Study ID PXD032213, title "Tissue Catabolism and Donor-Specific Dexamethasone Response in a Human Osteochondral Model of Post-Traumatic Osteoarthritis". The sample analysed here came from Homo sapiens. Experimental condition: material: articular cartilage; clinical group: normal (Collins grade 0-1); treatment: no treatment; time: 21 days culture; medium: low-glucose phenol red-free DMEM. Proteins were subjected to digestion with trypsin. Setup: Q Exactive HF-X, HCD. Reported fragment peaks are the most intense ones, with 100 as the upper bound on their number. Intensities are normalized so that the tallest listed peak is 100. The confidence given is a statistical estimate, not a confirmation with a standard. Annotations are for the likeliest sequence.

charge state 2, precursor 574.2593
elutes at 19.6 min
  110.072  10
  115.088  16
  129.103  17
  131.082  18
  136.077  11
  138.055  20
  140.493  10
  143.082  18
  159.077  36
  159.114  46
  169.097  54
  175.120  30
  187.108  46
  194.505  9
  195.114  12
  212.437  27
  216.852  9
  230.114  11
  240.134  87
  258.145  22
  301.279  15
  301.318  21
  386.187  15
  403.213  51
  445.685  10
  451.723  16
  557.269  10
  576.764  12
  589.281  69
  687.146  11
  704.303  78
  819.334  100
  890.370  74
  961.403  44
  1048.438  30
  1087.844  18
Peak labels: 175.120 y1, 403.213 y3, 589.281 y5, 704.303 y6, 819.334 y7, 890.370 y8, 445.685 y8 2+, 961.403 y9, 1048.438 y10, 187.108 b2, 258.145 b3, 386.187 y3-NH3, 169.097 b2-H2O, 240.134 b3-H2O, 159.114 a2, 115.088 internal AA-CO, 131.082 internal SA-CO, 143.082 internal AA, 159.077 internal SA, 230.114 internal SAA
Ranked matches:
1. VSAADN(+0.98)GEPMR 99%
Chemical formula: C45H74N14O19S | Calculated monoisotopic mass: 1146.4975 Da | Error: +5.7 ppm | Bond coverage: 8 of 10 | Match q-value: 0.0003 | Source protein: Cartilage intermediate layer protein 1 (CILP, O75339) | Protein positions: 496-506 | Order taken from the database: G7-E8, P9-M10